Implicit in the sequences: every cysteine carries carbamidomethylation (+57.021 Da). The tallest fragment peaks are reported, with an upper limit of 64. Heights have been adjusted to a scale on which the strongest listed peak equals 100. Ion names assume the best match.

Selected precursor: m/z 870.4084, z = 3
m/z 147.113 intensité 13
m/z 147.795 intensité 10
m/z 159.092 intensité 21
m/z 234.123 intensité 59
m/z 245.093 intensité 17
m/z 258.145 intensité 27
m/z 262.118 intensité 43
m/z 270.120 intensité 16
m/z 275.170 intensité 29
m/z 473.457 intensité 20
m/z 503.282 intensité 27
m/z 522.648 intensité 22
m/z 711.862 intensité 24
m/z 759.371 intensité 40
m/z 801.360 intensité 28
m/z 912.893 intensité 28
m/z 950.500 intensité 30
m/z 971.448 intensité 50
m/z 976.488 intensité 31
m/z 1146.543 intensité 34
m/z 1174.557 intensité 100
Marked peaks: 147.113 = y1, 275.170 = y2, 503.282 = y4, 976.488 = y7, 971.448 = y15²⁺, 1174.557 = y19²⁺, 262.118 = b2, 258.145 = y2-NH3, 245.093 = b2-NH3, 234.123 = a2
Assignment: NFGSYVTHETNHFVYFYLDQK - very likely
Molecular formula: C123H165N29O35; Monoisotopic mass: 2608.2023 Da; Precursor mass error: +0.4 ppm; Bond coverage: 6 of 20; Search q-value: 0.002

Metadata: The biological material was derived from Arabidopsis thaliana. Peptides were produced with trypsin as the protease.